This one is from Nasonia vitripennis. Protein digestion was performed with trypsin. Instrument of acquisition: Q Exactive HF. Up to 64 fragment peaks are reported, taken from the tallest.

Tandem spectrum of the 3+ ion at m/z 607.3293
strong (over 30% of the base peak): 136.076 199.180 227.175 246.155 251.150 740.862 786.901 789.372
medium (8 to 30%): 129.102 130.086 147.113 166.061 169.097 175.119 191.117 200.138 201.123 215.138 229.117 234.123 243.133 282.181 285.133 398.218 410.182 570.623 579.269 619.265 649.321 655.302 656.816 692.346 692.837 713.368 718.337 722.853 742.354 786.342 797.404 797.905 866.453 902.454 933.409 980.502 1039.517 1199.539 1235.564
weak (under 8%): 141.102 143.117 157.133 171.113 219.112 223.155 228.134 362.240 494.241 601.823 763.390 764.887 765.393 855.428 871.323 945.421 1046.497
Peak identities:
- y1, 175.119
- y2, 246.155
- y5, 619.265
- y6, 718.337
- y7, 789.372
- y8, 902.454
- y9, 1039.517
- y10, 1199.539
- y11^2+, 656.816
- y12^2+, 692.346
- y13^2+, 740.862
- y13^3+, 494.241
- y14^2+, 797.404
- b2, 227.175
- a2, 199.180
- internal PA-28, 141.102
- internal AV-28, 143.117
- internal PA, 169.097
- internal AV, 171.113
- internal VE-28, 201.123
- internal HL-28, 223.155
- internal VE, 229.117
- internal HL, 251.150
- internal LPA, 282.181
- internal PALC(cam)H, 579.269
- y14^2+ 13C, 797.905
Proposed sequence: LLLPALC(cam)HLAVEEDAR (prob. 0.99)
Error: -0.1 ppm
Observed mass: 1818.966 Da
Residues the ladder does not order: E12-D14